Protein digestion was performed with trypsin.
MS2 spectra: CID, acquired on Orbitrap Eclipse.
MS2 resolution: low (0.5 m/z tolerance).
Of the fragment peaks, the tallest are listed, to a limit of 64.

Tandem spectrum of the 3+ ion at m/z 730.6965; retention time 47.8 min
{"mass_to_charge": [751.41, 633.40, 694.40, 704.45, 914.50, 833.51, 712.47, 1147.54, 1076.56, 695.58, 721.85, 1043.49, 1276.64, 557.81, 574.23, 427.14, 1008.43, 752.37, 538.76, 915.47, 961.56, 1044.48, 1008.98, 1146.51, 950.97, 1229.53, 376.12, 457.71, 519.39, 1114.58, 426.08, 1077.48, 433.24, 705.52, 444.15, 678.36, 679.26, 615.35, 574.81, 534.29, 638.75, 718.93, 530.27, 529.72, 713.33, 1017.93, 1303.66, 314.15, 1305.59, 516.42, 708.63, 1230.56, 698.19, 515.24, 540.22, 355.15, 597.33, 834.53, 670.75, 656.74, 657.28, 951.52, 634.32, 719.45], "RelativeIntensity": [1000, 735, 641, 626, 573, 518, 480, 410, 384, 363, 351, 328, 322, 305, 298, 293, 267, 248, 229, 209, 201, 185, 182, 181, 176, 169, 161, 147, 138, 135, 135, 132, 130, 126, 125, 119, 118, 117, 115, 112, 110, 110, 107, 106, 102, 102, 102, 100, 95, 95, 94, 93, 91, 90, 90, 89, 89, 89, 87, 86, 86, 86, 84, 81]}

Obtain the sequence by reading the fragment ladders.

Precursor: m/z 730.6965; charge: 3+; neutral mass: 2189.068 Da.

y ladder (C-terminus first), start = water + proton (19.018):
y ion 427.14: +408.12 = a stretch that the mass alone does not identify
y ion 540.22: +113.08 = L/I
y ion 597.33: +57.11 = G
y ion 694.40: +97.07 = P
y ion 751.41: +57.01 = G
y ion 914.50: +163.09 = Y
y ion 1043.49: +128.99 = E
y ion 1114.58: +71.09 = A
y ion 1229.53: +114.95 = D
Last y ion to whole peptide (MH+): 960.54 = a stretch that the mass alone does not identify

b ions, from the N-terminus, starting at a proton (1.007):
b1 433.24: +432.23 = Q with the terminal +304.21
b2 534.29: +101.05 = T
b3 633.40: +99.11 = V
b4 704.45: +71.05 = A
b5 833.51: +129.06 = E
b6 961.56: +128.05 = Q
b7 1076.56: +115.00 = D
b8 1147.54: +70.98 = A
b9 1276.64: +129.10 = E

Result: (tmtpro)-QTVAEQDAEYGPGL<gap 408.12>, incomplete where a mass is shown. Leu and Ile weigh the same, so both are written L.

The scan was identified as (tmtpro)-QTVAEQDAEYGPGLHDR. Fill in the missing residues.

HDR accounts for the 408.12 gap (calc. 408.187).
Calculated mass 2189.067 Da; observed 2189.068 Da.

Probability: 99%
Annotated peaks:
427.14,y3
540.22,y4
597.33,y5
694.40,y6
751.41,y7
914.50,y8
457.71,y8++
1043.49,y9
1114.58,y10
557.81,y10++
1229.53,y11
433.24,b1
534.29,b2
633.40,b3
704.45,b4
833.51,b5
961.56,b6
1076.56,b7
1147.54,b8
574.23,b8++
1276.64,b9
638.75,b9++
950.97,b15++
1008.43,b16++
516.42,b2-H2O
615.35,y11++ or b3-H2O
634.32,b3 iso1
695.58,y6 iso1
705.52,b4 iso1
752.37,y7 iso1
834.53,b5 iso1
915.47,y8 iso1
1044.48,y9 iso1
1077.48,b7 iso1
1230.56,y11 iso1